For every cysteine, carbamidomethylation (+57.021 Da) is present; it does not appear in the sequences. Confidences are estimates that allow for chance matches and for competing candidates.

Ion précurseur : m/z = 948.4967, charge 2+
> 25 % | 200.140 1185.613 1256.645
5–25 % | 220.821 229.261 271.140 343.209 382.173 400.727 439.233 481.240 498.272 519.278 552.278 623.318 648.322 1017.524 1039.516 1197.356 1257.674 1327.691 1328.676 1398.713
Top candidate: NIGGGVAAAPAGAAAVETAEAK
Probability correct: 90%
Other possibilities: none
Molecular formula: C80H134N24O29
Error: +2.1 ppm
Cleavages seen: 7 of 21
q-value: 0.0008
Measured neutral mass: 1894.979 Da
Explained peaks: a2 200.140; internal GGGV 271.140; b5-17 382.173; internal PAGAAA 439.233; b6-17 481.240; b6 498.272; y5 519.278; b7-17 552.278; b8-17 623.318; y6 648.322; y11 1017.524; y13 1185.613; y14 1256.645; y15 1327.691; y16 1398.713

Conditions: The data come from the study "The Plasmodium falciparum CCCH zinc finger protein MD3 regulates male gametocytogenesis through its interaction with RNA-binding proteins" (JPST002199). Conditions of this sample: organism: Plasmodium falciparum. Digestion was done with trypsin. Fragment ions were generated by HCD.